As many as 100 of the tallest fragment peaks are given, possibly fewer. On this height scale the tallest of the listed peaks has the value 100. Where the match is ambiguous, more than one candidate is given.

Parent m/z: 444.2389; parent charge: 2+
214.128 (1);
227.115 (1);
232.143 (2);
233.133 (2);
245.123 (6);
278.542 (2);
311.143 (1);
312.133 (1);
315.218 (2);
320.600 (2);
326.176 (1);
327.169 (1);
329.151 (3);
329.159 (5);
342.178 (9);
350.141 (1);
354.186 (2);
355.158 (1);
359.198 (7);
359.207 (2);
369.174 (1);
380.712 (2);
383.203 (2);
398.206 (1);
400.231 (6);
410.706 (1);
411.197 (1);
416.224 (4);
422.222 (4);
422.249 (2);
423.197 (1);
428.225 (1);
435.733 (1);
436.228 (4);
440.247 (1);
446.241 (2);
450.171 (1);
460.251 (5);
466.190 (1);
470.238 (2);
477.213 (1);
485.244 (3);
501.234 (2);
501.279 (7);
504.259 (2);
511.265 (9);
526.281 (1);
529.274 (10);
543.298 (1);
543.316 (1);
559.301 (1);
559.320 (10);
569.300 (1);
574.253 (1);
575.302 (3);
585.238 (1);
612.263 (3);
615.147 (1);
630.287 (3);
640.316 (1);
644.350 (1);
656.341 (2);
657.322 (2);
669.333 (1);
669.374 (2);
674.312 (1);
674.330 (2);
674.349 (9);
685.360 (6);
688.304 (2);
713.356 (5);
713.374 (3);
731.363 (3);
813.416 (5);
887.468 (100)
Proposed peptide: GRDVTPSR [0.99]
Modified residues: none
Elemental formula: C35H62N14O13
Calculated mass: 886.4621 Da
Error: +1.3 ppm
Share of listed intensity explained: 67%
Backbone bonds with an ion: 5 of 7
Precursor neutral mass: 886.463 Da
Fragment annotation: 214.128 [b2], 245.123 [y2-NH3], 311.143 [b3-H2O], 312.133 [b3-NH3], 329.159 [b3], 342.178 [y3-NH3], 359.207 [y3], 400.231 [a4], 411.197 [b4-NH3], 428.225 [b4], 460.251 [y4], 501.279 [a5], 511.265 [b5-H2O], 529.274 [b5], 559.320 [y5], 656.341 [y6-H2O], 657.322 [y6-NH3], 674.349 [y6], 685.360 [a7], 713.356 [b7], 813.416 [y7-NH3], 887.468 [precursor]

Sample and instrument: The origin of the sample is Caulobacter vibrioides NA1000. Recorded for this sample: strain: NA1000; material: whole cells. Enzymatic digestion was performed using trypsin. Note that the instrument was timsTOF Pro.